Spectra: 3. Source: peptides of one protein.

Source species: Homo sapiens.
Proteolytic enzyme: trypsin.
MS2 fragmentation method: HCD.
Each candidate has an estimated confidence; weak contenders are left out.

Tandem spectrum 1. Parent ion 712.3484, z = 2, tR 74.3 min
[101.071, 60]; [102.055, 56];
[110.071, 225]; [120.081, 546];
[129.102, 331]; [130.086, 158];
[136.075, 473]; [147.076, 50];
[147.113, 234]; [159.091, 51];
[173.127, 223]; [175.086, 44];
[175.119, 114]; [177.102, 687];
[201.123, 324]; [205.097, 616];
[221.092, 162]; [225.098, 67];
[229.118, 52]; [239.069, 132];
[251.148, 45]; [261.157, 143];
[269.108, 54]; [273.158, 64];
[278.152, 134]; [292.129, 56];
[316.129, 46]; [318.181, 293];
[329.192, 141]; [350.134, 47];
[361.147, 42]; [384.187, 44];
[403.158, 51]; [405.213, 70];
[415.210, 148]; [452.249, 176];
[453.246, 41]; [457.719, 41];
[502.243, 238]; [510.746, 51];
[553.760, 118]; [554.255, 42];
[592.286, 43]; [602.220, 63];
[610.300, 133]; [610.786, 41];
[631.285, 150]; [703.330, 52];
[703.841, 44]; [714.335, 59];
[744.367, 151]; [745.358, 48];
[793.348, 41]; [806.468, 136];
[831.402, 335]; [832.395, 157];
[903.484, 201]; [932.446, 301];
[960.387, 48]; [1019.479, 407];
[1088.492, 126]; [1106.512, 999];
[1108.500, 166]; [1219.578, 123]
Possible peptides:
* GFISSTSLESHMK, probability 99%
Matched peaks:
1106.512,y10
177.102,a2
205.097,b2
120.081,imm F
1019.479,y9
831.402,y7
129.102,y1-H2O
201.123,int. IS
932.446,y8
318.181,b3
502.243,y4
147.113,y1
110.071,imm H
173.127,int. IS-CO
130.086,y1-NH3
744.367,y6
631.285,y5
415.210,y3
261.157,int. FI
278.152,y2
610.300,y11++
1088.492,y10-H2O
553.760,y10++
405.213,b4
225.098,int. SH
102.055,imm E
269.108,int. HM
457.719,y8-H2O++

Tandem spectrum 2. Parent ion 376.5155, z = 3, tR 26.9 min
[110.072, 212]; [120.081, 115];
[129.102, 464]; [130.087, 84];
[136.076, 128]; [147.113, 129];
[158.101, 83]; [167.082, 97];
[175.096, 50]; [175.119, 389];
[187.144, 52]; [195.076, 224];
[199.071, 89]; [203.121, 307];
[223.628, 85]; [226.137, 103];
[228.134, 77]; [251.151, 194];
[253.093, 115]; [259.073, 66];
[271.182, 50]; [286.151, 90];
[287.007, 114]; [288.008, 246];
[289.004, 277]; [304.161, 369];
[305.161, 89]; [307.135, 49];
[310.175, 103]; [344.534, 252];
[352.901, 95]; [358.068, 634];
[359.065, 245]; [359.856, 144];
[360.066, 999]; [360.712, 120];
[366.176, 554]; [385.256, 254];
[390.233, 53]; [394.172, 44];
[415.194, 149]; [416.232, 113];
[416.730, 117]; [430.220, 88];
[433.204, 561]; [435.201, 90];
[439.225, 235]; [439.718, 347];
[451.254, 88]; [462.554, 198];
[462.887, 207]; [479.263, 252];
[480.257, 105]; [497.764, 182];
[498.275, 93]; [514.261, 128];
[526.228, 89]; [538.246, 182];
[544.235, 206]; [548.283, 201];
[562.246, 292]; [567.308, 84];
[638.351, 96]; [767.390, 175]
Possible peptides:
* IHDISEEER, probability 99%
Matched peaks:
433.204,y3
366.176,b3
175.119,y1
304.161,y2
562.246,y4
479.263,b4
110.072,imm H
544.235,y4-H2O
548.283,b5-H2O
251.151,b2
415.194,y3-H2O
286.151,y2-H2O

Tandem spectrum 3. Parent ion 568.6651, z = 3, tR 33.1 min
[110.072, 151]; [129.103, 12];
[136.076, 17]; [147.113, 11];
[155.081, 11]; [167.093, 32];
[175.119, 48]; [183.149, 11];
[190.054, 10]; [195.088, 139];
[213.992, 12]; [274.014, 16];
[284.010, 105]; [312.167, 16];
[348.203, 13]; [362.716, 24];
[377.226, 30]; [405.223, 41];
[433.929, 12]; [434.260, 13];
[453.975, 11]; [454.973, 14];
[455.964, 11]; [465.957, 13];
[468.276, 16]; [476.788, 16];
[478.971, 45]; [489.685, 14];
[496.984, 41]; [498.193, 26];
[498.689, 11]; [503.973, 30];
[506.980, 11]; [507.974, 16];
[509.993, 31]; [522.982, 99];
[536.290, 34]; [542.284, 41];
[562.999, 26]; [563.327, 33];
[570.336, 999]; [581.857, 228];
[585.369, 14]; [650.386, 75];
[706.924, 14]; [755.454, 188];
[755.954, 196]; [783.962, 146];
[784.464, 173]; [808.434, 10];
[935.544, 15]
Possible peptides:
* HGPLHPIPNRPVLTR, probability 99%
Matched peaks:
581.857,y10++
755.954,y13++ 13C
755.454,y13++
784.464,y14++ 13C
110.072,imm H
783.962,y14++
195.088,b2
522.982,y14+++
650.386,y11++
175.119,y1
405.223,b4
542.284,b5
167.093,a2
503.973,y13+++
476.788,y8++
468.276,y8-NH3++
935.544,y8-NH3
585.369,y5
706.924,y12++
348.203,int. PLH

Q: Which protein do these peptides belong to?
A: PR domain zinc finger protein 10 (PRDM10, Q9NQV6).

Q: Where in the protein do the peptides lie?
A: HGPLHPIPNRPVLTR (189-203), IHDISEEER (337-345), GFISSTSLESHMK (568-580).

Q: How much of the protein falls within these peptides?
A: Covered: 37 of 1147 residues = 3%.